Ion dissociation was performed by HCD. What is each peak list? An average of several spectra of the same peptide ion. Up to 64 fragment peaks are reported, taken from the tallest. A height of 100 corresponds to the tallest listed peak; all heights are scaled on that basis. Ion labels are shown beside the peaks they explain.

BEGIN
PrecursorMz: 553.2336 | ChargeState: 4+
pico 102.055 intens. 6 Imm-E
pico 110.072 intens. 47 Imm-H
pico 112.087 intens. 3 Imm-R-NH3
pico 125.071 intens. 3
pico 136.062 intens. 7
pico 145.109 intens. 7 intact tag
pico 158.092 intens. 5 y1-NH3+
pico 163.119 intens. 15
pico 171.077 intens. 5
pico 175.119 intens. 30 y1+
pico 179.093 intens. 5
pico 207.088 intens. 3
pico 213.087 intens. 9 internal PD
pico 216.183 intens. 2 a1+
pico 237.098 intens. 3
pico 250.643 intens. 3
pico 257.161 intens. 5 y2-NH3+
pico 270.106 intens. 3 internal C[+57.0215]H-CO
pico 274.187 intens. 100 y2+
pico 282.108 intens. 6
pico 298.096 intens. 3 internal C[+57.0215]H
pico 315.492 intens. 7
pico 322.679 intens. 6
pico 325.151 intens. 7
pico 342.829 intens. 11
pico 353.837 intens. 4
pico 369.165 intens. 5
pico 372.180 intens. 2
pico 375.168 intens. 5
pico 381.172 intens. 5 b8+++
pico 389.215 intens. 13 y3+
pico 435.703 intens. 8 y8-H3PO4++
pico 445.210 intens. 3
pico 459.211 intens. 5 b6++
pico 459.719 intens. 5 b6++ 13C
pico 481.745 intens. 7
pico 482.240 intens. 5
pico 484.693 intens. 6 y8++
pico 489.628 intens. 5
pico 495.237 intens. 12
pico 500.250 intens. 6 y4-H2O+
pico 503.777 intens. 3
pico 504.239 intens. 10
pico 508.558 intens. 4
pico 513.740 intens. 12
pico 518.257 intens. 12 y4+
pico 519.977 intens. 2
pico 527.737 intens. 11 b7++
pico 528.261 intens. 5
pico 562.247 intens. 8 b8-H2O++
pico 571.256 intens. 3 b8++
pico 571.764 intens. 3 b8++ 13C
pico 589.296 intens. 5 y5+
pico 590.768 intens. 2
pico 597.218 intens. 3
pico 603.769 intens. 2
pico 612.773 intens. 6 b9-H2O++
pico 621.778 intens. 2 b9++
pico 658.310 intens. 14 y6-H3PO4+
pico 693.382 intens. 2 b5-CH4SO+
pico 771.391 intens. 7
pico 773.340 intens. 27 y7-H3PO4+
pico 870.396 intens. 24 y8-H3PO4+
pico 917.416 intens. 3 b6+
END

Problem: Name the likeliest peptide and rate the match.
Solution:
1. [+144.1021]-VM[+15.9949]HTQC[+57.0215]HSTPDS[+79.9663]AEDVR, probability 99%

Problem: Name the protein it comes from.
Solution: Alpha-2-HS-glycoprotein (Ahsg, P29699), residues 127 to 143.

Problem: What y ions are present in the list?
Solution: y1, y2, y3, y4, y5 and y8.

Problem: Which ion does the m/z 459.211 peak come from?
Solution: For m/z 459.211, the assignment is b6++: the first 6 residues (VMHTQC), charge 2+.

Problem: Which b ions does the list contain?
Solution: b6, b7, b8 and b9.